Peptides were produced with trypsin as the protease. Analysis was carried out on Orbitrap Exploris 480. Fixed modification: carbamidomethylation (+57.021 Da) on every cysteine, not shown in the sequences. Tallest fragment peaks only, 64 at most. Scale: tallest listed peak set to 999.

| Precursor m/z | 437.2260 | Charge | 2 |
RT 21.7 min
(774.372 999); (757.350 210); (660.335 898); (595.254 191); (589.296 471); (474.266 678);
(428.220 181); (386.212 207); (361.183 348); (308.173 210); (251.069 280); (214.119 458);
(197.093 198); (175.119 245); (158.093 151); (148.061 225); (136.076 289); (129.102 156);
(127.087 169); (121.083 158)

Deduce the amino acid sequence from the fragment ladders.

A precursor at m/z 437.2260 with charge 2+ means a neutral mass of 872.437 Da.

We read the y series from the C-terminus, starting from water plus a proton (19.018):
y1 175.119: +156.101 = R
y ion 361.183: +186.064 = a gap that may be W, or A + D, or E + G (this step gives no order)
y ion 474.266: +113.083 = L/I
y ion 589.296: +115.030 = D
y ion 660.335: +71.039 = A
y ion 774.372: +114.037 = N
MH+ minus the last y ion: 99.07 = V

The steps fix VNADL(186.064 Da)R, where a mass stands for residues that they leave open. L is written for L/I.

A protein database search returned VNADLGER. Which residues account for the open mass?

- GE: calculated 186.064, observed 186.064
Its calculated mass is 872.435 Da, and the precursor gives 872.437.

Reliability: confident, 99%
Ions assigned:
ion	m/z
y1	175.119
y3	361.183
y4	474.266
y5	589.296
y6	660.335
y7	774.372
b2	214.119
y1-NH3	158.093
y7-NH3	757.350
b2-NH3	197.093
prec-H2O++	428.220